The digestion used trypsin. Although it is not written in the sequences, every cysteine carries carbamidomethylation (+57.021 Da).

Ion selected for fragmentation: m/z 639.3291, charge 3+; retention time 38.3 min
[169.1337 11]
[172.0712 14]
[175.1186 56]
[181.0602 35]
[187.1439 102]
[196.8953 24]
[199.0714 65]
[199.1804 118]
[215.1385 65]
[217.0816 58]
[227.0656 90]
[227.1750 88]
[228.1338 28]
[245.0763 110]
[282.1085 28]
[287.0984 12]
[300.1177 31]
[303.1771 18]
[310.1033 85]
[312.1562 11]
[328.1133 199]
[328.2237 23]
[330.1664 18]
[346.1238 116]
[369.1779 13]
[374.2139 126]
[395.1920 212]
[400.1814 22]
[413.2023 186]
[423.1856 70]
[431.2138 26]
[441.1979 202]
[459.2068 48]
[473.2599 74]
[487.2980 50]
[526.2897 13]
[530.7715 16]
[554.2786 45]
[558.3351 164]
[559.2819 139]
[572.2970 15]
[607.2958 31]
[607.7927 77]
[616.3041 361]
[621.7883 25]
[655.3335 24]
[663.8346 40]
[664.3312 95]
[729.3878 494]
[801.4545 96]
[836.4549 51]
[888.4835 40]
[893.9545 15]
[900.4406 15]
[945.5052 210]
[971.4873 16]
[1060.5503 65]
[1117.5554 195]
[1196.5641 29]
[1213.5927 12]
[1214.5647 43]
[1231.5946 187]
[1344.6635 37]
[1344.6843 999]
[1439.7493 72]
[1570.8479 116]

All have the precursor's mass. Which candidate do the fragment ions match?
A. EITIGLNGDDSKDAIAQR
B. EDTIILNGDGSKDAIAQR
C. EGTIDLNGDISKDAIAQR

Chosen: B (EDTIILNGDGSKDAIAQR). Matched b and y ions stand at 8 for A, 22 for B and 8 for C.

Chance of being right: 99%
Ions assigned:
ion	m/z
internal NG	172.0712
y(1)	175.1186
internal TI-CO	187.1439
internal II-CO	199.1804
internal TI	215.1385
a(2)	217.0816
b(2)-H2O	227.0656
internal II	227.1750
internal LN	228.1338
b(2)	245.0763
internal NGD	287.0984
y(2)	303.1771
internal DTI-H2O	312.1562
b(3)-H2O	328.1133
internal TII	328.2237
internal DTI	330.1664
b(3)	346.1238
y(3)	374.2139
internal LNGD	400.1814
a(4)	431.2138
b(4)-H2O	441.1979
b(4)	459.2068
y(9)^2	473.2599
y(4)	487.2980
y(10)^2	530.7715
b(5)-H2O	554.2786
y(5)	558.3351
y(11)^2	559.2819
b(5)	572.2970
y(12)-H2O^2	607.2958
y(12)-NH3^2	607.7927
y(12)^2	616.3041
y(13)-H2O^2	663.8346
y(13)-NH3^2	664.3312
y(14)^2	729.3878
y(7)	801.4545
y(16)^2	836.4549
y(8)	888.4835
y(9)	945.5052
y(11)	1117.5554
y(12)-H2O	1213.5927
y(12)-NH3	1214.5647
y(12)	1231.5946
y(13)	1344.6843
y(14)-H2O	1439.7493
y(15)	1570.8479